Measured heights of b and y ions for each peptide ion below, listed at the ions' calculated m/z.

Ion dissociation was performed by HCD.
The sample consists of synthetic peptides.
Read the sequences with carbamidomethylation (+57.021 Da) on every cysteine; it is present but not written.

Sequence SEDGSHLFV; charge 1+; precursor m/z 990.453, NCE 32
217.082 (30) [b2]
332.109 (30) [b3]
476.162 (30) [b5]
515.298 (110) [y4]
602.330 (20) [y5]
613.221 (1000) [b6]
659.351 (70) [y6]
726.305 (880) [b7]
774.378 (20) [y7]
873.374 (340) [b8]

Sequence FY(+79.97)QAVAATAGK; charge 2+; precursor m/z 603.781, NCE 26
147.113 (60) [y1]
204.134 (190) [y2]
275.171 (160) [y3]
376.219 (260) [y4]
391.105 (960) [b2]
447.256 (320) [y5]
518.293 (1000) [y6]
519.164 (620) [b3]
590.201 (550) [b4]
617.362 (560) [y7]
688.399 (820) [y8]
689.269 (240) [b5]
760.307 (100) [b6]
816.457 (800) [y9]
831.344 (70) [b7]
932.391 (30) [b8]
1003.428 (10) [b9]
1059.487 (280) [y10]

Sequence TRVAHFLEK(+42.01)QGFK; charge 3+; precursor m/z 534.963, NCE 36
147.113 (150) [y1]
258.156 (40) [b2]
283.164 (520) [b5++]
294.181 (50) [y2]
351.203 (150) [y3]
356.698 (240) [b6++]
357.224 (30) [b3]
413.240 (110) [b7++]
428.262 (340) [b4]
446.250 (10) [y7++]
477.761 (80) [b8++]
479.261 (110) [y4]
562.814 (150) [b9++]
565.320 (1000) [b5]
588.314 (20) [y9++]
626.844 (50) [b10++]
649.367 (200) [y5]
655.354 (50) [b11++]
712.389 (140) [b6]
778.409 (340) [y6]
825.473 (50) [b7]
891.493 (280) [y7]
954.516 (110) [b8]
1038.562 (100) [y8]
1124.621 (30) [b9]

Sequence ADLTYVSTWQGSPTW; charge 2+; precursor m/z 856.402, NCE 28
205.097 (300) [y1]
300.155 (90) [b3]
306.145 (190) [y2]
401.203 (170) [b4]
403.198 (1000) [y3]
490.230 (100) [y4]
547.251 (120) [y5]
564.266 (110) [b5]
663.335 (140) [b6]
675.310 (140) [y6]
750.367 (30) [b7]
861.389 (120) [y7]
962.437 (50) [y8]
1049.469 (80) [y9]
1148.537 (80) [y10]
1525.732 (190) [y13]

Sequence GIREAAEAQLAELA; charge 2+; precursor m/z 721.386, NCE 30
171.113 (70) [b2]
203.139 (460) [y2]
327.214 (50) [b3]
332.182 (50) [y3]
364.190 (50) [b7++]
399.709 (240) [b8++]
456.257 (40) [b4]
463.738 (890) [b9++]
520.280 (920) [b10++]
527.294 (70) [b5]
555.799 (420) [b11++]
598.331 (170) [b6]
620.320 (140) [b12++]
636.333 (50) [y12++]
727.373 (320) [b7]
798.410 (250) [b8]
926.469 (1000) [b9]
1039.553 (390) [b10]
1110.590 (320) [b11]
1239.633 (730) [b12]